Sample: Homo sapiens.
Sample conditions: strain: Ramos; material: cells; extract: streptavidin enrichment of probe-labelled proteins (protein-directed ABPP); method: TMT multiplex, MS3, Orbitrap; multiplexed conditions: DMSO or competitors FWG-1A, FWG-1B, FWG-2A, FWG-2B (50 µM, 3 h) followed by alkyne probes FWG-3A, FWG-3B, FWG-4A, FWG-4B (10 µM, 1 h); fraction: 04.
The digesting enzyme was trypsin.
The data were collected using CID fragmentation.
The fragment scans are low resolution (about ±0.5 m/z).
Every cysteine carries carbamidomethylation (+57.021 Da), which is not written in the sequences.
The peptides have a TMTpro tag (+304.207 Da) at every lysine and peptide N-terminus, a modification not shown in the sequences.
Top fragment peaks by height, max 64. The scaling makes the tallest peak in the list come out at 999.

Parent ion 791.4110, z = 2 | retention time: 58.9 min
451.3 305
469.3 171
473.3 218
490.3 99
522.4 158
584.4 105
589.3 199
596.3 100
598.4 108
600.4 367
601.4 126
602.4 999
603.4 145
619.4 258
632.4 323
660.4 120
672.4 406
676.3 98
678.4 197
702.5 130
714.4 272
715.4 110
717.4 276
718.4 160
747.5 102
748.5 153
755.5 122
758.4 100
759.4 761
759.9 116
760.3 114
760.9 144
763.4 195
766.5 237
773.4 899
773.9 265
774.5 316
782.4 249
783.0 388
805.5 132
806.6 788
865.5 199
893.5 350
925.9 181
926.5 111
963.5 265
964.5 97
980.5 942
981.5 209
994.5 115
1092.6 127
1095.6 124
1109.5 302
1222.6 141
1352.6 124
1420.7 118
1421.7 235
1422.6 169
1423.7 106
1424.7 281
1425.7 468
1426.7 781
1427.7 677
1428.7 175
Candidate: GQEFVDEIQGR
Posterior probability: 0.99
Mods: only the fixed ones | Precursor error: -2.8 ppm | Explained intensity: 31% | Bonds covered: 7 of 10 | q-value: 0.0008 | Protein match: Baculoviral IAP repeat-containing protein 2 (BIRC2, Q13490) | Residues: 341-351 | Species: Homo sapiens
Interpreted peaks: {"y5": 602.4, "y6": 717.4, "y8": 963.5, "y9": 1092.6, "b2": 490.3, "b3": 619.4, "b4": 766.5, "b5": 865.5, "b6": 980.5, "b7": 1109.5, "b8": 1222.6, "y5-H2O": 584.4, "b4-H2O": 748.5, "b2-NH3 or y4": 473.3, "prec-H2O(2+)": 782.4, "y5 M+1": 603.4, "y6 M+1": 718.4, "y8 M+1": 964.5, "b6 M+1": 981.5}